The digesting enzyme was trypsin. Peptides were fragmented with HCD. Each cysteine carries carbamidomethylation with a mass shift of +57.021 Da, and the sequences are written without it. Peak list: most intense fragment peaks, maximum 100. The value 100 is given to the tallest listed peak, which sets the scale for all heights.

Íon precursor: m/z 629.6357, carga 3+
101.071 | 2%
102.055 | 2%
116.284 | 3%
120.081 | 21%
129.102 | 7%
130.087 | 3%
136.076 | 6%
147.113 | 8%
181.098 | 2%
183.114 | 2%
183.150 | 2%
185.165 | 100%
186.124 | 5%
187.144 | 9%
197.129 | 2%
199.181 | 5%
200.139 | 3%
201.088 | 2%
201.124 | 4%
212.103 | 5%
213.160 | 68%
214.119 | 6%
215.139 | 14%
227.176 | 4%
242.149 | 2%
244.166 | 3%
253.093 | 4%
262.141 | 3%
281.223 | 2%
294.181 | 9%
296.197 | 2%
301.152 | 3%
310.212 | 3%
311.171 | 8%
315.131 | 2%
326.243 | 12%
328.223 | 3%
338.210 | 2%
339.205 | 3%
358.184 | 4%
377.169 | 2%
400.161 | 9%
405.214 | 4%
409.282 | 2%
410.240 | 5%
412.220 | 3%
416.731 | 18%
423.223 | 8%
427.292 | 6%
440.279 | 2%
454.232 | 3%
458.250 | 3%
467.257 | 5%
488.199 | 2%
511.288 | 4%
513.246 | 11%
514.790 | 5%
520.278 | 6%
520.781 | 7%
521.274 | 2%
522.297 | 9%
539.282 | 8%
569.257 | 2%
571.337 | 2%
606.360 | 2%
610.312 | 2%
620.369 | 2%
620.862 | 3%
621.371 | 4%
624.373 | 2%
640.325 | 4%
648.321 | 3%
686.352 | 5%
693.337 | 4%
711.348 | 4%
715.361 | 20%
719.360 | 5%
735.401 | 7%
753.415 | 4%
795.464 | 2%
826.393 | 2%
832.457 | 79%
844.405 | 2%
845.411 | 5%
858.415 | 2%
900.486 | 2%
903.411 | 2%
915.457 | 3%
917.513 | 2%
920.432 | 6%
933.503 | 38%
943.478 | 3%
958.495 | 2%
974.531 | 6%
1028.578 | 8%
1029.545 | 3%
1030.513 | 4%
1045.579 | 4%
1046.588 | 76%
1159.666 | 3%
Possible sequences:
- DHFLPTFNAEPLQDDK (confidence 0.90)
Elemental formula: C85H123N21O28; Calculated monoisotopic mass: 1885.8846 Da; Precursor error: +0.3 ppm; Bond coverage: 10 of 15; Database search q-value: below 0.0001; Precursor neutral mass: 1885.885 Da; Order not shown by the fragments: D1-H2, P5-T6, N8-A9, P11-Q13
Explained peaks: 101.071 imm. Q, 102.055 imm. E, 120.081 imm. F, 129.102 y1-H2O, 130.087 y1-NH3, 147.113 y1, 253.093 b2, 262.141 y2, 358.184 y6++, 377.169 y3, 400.161 b3, 488.199 y4-NH3, 513.246 b4, 693.337 b6-H2O, 711.348 b6, 715.361 y6, 826.393 y7-H2O, 844.405 y7, 858.415 b7
Likely also present: VILTPNVVEFK, 2+, precursor 629.87. Ions: 213.160 b2, 294.181 y2, 326.243 b3, 423.223 y3, 427.292 b4, 735.401 y6, 832.457 y7, 933.503 y8, 1046.588 y9, 1159.666 y10